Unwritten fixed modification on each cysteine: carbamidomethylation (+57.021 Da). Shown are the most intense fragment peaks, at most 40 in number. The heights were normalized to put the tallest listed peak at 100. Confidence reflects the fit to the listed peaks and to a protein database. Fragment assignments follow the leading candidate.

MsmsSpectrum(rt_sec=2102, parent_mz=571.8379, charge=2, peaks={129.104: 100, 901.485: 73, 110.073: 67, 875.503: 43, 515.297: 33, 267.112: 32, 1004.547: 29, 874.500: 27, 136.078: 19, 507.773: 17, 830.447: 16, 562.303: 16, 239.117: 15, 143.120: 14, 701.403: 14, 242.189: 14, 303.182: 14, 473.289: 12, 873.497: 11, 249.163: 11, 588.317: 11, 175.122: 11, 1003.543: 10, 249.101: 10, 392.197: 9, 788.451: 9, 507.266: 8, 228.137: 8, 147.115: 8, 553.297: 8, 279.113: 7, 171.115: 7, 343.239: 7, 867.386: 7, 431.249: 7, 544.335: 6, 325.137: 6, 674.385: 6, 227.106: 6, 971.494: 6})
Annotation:
m/z 175.122: y1 +R
m/z 303.182: y3 +GA
m/z 473.289: y5 +AV
m/z 588.317: y6 +D
m/z 701.403: y7 +L
m/z 830.447: y8 +E
m/z 901.485: y9 +A
m/z 515.297: y10++ +K
m/z 242.189: b2 +IK
m/z 228.137: int. AVG
Ranking:
- IKAELDAVGAR (0.99)
Modified residues: none
Theoretical neutral mass: 1141.6455 Da
Precursor error: +13.7 ppm
Intensity explained: 28%
Bonds covered: 8 of 10
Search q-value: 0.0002
Source protein: Cell division protein FtsA (ftsA, A0AAW9K7F0)
Precursor neutral mass: 1141.661 Da

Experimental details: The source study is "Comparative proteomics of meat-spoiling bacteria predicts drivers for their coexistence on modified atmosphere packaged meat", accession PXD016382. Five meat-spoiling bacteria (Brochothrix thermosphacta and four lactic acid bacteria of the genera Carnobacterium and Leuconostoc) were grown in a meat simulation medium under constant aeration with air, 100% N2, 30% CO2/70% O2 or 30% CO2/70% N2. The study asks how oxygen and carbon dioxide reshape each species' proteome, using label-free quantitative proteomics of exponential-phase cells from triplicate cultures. Sample conditions: material: bacterial cells; medium: meat simulation medium; time: exponential growth phase. Digestion of the proteins employed trypsin. Acquisition details: instrument Q Exactive HF-X, fragmentation HCD.